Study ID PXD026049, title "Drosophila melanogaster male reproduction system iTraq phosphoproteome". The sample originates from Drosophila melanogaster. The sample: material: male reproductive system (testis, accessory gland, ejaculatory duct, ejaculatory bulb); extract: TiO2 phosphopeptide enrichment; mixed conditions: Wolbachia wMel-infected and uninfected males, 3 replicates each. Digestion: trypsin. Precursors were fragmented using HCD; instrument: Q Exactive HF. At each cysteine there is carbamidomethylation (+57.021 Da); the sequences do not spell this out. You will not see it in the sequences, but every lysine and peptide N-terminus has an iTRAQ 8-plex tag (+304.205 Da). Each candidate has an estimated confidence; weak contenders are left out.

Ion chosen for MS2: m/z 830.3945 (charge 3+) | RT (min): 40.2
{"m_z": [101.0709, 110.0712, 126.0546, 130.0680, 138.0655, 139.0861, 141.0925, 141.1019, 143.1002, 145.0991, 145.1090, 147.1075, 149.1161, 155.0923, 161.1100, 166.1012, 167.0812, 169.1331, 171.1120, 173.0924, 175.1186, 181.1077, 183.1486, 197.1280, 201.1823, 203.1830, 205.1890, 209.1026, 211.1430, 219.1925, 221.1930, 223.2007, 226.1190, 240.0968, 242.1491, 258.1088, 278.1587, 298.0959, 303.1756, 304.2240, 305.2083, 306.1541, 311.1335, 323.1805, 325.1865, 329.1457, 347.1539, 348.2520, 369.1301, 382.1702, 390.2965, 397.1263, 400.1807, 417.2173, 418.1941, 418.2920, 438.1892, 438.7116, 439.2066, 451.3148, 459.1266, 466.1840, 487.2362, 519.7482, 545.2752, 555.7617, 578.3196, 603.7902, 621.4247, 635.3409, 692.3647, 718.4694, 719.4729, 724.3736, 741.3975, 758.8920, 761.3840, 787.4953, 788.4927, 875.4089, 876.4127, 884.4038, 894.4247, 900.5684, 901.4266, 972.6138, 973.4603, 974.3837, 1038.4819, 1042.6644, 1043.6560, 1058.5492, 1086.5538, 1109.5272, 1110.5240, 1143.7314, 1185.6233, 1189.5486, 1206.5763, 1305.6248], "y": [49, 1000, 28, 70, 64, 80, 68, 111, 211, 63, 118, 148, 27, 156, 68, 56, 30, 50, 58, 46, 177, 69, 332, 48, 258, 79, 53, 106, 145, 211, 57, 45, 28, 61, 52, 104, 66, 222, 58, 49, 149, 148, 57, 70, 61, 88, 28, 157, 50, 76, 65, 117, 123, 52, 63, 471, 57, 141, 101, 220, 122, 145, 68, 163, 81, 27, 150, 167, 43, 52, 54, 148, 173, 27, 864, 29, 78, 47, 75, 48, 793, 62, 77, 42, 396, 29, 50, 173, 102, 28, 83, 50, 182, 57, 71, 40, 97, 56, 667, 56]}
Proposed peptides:
- LCGGS(ph)DPIVPAHCPVQNQR (confidence 99%)
Chemical formula: C94[13C]7H166N32[15N]O34PS2 | Theoretical neutral mass: 2488.1659 Da | Explained intensity: 61% | Cleavages seen: 15 of 18 | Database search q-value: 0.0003 | Measured neutral mass: 2488.162 Da
Peak identities: 101.0709 Q immonium | 110.0712 H immonium | 169.1331 int. VP-CO | 175.1186 y1 | 181.1077 int. AH-CO | 183.1486 int. PI-CO | 197.1280 int. VP | 209.1026 int. AH | 211.1430 int. PI | 298.0959 int. HC | 303.1756 y2 | 305.2083 tag ion | 306.1541 int. PAH | 325.1865 int. PVQ | 369.1301 int. AHC | 390.2965 a1 | 417.2173 y3 | 418.2920 b1 | 466.1840 int. PAHC | 519.7482 y8^2 | 545.2752 y4 | 578.3196 b2 | 603.7902 y10^2 | 635.3409 b3 | 692.3647 b4 | 724.3736 y6-NH3 | 741.3975 y6 | 761.3840 b5-H3PO4 | 876.4127 b6-H3PO4 | 884.4038 y7-NH3 | 901.4266 y7 | 973.4603 b7-H3PO4 | 974.3837 b6 | 1038.4819 y8 | 1086.5538 b8-H3PO4 | 1109.5272 y9 | 1110.5240 y9+i | 1185.6233 b9-H3PO4 | 1189.5486 y10-NH3 | 1206.5763 y10 | 1305.6248 y11